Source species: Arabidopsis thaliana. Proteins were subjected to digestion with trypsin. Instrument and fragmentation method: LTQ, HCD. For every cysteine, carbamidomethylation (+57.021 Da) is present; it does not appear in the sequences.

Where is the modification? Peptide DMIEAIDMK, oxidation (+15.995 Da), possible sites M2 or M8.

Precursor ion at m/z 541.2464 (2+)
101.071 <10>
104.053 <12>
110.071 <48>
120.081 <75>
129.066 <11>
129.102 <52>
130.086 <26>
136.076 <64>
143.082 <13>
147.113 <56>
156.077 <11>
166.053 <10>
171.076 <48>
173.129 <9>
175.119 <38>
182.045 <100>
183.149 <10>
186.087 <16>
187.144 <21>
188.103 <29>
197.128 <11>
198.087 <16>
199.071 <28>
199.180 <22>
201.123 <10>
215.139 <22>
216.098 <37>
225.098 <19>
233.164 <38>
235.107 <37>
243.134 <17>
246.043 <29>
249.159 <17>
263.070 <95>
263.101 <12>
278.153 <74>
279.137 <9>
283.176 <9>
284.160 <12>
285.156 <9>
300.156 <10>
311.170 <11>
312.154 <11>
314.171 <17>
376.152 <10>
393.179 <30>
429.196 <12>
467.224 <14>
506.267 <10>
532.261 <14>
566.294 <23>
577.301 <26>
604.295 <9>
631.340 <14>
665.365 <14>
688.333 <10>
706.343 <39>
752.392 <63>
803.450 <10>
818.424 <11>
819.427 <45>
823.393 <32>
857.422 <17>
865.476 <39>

The modification must be on M2, not on M8, to fit b2 at 263.070, y2 at 278.153 and y7 at 819.427. The modification is placed on M2, which gives DM(ox)IEAIDMK.

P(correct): 0.99
Matched peaks: imm(M) (104.053) | y1-H2O (129.102) | y1-NH3 (130.086) | y1 (147.113) | b2-CH4SO (199.071) | b2 (263.070) | y2 (278.153) | internal AID (300.156) | b3-CH4SO (312.154) | internal IEA (314.171) | b3 (376.152) | y3 (393.179) | internal EAID (429.196) | y4 (506.267) | y5 (577.301) | y6-H2O (688.333) | y6 (706.343) | y7 (819.427)